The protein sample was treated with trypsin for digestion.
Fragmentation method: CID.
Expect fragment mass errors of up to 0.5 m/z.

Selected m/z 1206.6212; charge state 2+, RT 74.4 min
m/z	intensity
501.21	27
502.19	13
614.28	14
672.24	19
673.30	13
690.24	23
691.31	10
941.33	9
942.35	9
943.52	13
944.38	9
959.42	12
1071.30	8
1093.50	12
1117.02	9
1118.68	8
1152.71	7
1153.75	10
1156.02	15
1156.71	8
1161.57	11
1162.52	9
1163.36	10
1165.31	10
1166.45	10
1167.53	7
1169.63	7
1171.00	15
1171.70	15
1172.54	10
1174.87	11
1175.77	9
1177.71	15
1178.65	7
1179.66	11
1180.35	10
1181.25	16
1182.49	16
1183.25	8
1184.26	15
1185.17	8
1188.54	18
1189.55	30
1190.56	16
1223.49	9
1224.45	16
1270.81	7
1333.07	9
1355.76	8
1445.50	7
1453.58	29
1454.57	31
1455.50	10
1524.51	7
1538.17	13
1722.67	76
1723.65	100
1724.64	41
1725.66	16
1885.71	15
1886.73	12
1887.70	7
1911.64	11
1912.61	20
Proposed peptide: LLTQAYPTAN(deam)DFGYEILPSAVK
Chance of being right: 0.75
Marked peaks: y5+ at 501.21, y6+ at 614.28, b6-H2O+ at 672.24, b6+ at 690.24, b6+ 13C at 691.31, b9-H2O+ at 941.33, y17++ at 943.52, b9+ at 959.42, y20++ at 1093.50, b11+ at 1189.55, b11+ 13C at 1190.56, y11+ at 1223.49, y13+ at 1453.58, y13+ 13C at 1454.57, y14+ at 1524.51, y16+ at 1722.67, y16+ 13C at 1723.65, y17+ at 1885.71, y17+ 13C at 1886.73